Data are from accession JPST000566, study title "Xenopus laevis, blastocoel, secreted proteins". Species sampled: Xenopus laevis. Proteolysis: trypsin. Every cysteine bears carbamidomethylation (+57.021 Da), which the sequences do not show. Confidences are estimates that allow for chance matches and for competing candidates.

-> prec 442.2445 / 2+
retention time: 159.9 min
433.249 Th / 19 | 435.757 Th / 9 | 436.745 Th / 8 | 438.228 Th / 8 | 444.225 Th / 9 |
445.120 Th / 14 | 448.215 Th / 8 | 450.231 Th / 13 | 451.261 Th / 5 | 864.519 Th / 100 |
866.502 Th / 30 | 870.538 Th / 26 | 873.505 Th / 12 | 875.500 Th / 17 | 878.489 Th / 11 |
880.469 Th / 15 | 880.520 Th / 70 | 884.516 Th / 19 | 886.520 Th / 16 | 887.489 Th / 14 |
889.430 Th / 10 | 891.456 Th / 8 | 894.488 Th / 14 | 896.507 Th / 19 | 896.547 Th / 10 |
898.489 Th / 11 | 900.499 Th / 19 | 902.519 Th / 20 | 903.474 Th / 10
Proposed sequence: unidentified